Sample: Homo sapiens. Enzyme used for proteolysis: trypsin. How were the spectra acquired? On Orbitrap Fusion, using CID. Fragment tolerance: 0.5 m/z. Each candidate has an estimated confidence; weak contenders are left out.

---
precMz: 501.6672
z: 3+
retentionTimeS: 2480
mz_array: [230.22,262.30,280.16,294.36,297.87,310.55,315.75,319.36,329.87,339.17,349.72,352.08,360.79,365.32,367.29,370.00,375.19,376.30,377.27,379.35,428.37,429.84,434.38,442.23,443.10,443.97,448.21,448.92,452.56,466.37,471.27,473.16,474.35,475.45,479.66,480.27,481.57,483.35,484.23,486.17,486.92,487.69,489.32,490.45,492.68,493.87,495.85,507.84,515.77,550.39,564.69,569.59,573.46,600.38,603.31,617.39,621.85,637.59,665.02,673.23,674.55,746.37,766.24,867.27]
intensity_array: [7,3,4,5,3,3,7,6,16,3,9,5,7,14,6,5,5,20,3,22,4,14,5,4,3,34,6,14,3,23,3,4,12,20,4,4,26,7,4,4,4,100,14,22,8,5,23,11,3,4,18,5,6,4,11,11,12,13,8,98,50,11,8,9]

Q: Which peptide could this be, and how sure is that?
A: [TMT6plex]-K[TMT6plex]AVEQLK[TMT6plex] (confidence 95%)

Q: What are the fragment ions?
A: b2++ at 329.87; y1 at 376.30; y1 isotope at 377.27; b3++ at 379.35; b4++ at 443.97; y2 at 489.32; precursor-H2O+++ at 495.85; b5++ at 507.84; b6++ at 564.69; y3-NH3 at 600.38; y3 at 617.39; y4 at 746.37

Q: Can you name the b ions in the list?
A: b2, b3, b4, b5 and b6.

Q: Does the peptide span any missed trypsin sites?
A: The number of missed sites is 1: after K1.